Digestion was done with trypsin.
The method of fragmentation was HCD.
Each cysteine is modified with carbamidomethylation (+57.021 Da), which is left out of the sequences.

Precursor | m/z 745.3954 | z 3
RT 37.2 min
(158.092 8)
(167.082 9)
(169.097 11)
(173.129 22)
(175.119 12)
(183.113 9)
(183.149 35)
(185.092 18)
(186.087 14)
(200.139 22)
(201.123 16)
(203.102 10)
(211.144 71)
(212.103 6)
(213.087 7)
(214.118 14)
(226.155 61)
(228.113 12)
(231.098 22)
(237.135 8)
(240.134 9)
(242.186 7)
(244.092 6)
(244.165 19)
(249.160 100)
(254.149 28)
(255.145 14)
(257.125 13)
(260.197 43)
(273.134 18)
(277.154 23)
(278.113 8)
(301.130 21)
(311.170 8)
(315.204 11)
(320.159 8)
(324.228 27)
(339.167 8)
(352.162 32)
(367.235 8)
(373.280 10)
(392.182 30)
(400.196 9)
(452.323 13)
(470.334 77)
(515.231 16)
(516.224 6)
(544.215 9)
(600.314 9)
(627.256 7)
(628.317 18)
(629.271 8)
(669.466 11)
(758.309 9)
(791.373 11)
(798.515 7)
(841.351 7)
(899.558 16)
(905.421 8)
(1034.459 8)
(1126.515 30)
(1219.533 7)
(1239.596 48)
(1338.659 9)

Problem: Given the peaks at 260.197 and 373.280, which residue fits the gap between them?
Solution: The peaks are 113.083 apart, matching leucine or isoleucine (L/I) with residue mass 113.084.

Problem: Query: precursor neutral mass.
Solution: From (m/z − 1.00728) × 3 we get 2233.164 Da.

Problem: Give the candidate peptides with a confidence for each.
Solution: YIDVHYNETTVTEAKPLLK
Match probability: 99%

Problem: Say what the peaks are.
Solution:
249.16: a2
470.33: y4
260.20: y2
352.16: int. DVH
392.18: b3
324.23: int. PLL
277.15: b2
899.56: y8
452.32: y4-H2O
791.37: b6
669.47: y6
373.28: y3
544.22: int. HYNE
400.20: int. VHY
905.42: b7
1034.46: b8
1219.53: b10-NH3
798.52: y7
242.19: y2-H2O

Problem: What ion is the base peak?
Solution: The peak at m/z 249.160 is the ion a2, which here means the first 2 residues (YI), charge 1+, minus CO.